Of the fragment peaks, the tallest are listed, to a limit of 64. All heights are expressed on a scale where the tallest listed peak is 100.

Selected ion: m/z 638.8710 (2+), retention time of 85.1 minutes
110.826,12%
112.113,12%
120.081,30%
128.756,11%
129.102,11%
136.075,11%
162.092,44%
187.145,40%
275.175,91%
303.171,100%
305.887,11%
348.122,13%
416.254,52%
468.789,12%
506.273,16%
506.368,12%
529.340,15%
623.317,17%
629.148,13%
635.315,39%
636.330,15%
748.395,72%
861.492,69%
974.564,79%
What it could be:
#1 [+26.0157]-IYLILEYAPR (confidence 0.85)
Modified residues: an acetaldehyde adduct on the N-terminus; Theoretical neutral mass: 1275.7227 Da; Error: +3.7 ppm; Explained intensity: 70%; Backbone bonds with an ion: 5 of 9; Measured neutral mass: 1275.727 Da
Annotation:
m/z 506.273: y4+
m/z 635.315: y5+
m/z 748.395: y6+
m/z 861.492: y7+
m/z 974.564: y8+
m/z 303.171: b2+
m/z 416.254: b3+
m/z 529.340: b4+
m/z 112.113: a1+
m/z 275.175: a2+
m/z 136.075: imm. Y

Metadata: The origin of the sample is Homo sapiens. The study asks how the deubiquitinase JOSD2 promotes non-small cell lung cancer growth, and it identifies LKB1 as a substrate whose kinase activity JOSD2 suppresses. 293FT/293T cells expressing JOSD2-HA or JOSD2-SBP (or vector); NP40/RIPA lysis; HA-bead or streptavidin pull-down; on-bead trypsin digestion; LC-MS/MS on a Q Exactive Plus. Conditions of this sample: material: cell lysate affinity pull-down. Digestion enzyme: trypsin. Acquisition details: instrument Q Exactive Plus, fragmentation HCD.